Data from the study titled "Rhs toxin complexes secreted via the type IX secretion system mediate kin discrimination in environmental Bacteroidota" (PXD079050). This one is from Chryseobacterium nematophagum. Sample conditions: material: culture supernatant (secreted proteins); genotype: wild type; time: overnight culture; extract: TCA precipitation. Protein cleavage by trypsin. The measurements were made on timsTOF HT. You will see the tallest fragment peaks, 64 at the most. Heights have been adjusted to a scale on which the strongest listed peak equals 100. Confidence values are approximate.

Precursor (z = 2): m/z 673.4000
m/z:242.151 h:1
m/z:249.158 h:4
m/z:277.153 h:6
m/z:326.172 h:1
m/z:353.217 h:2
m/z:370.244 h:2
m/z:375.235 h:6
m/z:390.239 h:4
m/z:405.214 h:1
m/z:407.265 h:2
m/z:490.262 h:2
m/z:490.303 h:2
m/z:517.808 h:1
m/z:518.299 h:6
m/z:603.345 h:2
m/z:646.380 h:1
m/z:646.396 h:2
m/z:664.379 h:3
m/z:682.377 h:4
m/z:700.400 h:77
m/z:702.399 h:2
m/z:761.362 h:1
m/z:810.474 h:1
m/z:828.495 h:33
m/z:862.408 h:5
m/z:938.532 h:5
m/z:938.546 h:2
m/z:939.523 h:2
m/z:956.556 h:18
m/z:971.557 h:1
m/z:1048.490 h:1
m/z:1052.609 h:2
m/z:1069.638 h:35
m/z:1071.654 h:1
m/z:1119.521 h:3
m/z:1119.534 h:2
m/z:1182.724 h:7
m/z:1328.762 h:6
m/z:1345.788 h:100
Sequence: YILQKPLDLSR [99%]
Modifications: none
Elemental formula: C62H104N16O17
Calculated monoisotopic mass: 1344.7765 Da
Share of listed intensity explained: 88%
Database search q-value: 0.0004
Measured neutral mass: 1344.785 Da
Specificity: one end was not made by the enzyme
Ion assignments:
internal-LQ	242.151
a2	249.158
b2	277.153
internal-PLD	326.172
internal-LQK	370.244
y3	375.235
b3	390.239
y4	490.262
a4	490.303
b4	518.299
y5	603.345
b5	646.396
y6	700.400
y7	828.495
y8-H2O	938.546
y8-NH3	939.523
y8	956.556
b8	971.557
y9-NH3	1052.609
y9	1069.638
y10	1182.724
parent	1345.788